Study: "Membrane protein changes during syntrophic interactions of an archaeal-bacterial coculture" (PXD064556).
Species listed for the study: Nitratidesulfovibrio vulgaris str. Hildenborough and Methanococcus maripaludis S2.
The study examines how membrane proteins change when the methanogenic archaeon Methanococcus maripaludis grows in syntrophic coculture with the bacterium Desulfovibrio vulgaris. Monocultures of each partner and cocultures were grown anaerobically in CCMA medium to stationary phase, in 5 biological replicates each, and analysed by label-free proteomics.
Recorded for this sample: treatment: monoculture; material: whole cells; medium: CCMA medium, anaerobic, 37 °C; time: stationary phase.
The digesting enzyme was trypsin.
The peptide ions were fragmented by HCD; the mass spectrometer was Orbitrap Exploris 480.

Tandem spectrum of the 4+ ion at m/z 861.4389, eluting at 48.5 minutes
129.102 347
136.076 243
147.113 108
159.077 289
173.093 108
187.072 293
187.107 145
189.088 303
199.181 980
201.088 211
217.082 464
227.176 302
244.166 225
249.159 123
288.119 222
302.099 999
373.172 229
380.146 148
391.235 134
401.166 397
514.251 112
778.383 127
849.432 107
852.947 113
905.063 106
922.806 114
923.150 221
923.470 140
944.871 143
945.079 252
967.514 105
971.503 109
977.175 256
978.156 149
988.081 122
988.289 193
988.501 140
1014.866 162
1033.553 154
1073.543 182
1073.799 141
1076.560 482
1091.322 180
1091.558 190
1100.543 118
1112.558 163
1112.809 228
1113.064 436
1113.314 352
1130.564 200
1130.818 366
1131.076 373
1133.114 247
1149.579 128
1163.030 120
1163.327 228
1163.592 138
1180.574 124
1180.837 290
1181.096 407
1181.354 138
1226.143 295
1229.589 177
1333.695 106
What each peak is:
129.10	y1-18
136.08	immonium Y
147.11	y1
159.08	a2
187.07	b2
244.17	y2
302.10	b3
373.17	a4
380.15	internal YTD
391.24	y3
401.17	b4
514.25	b5
922.81	y23^3
967.51	y16^2
977.18	y24^3
1014.87	y25^3
1076.56	y18^2
1133.11	y19^2
1226.14	y20^2
Best match: DADVLYTDVWISMSDKNKQMDEILKIFPK (0.90)
PTMs: none | Calculated monoisotopic mass: 3441.7200 Da | Bonds covered: 12 of 28 | Protein: Ornithine carbamoyltransferase (argF, Q6LZS1) | Taxon: Methanococcus maripaludis | Observed mass: 3441.726 Da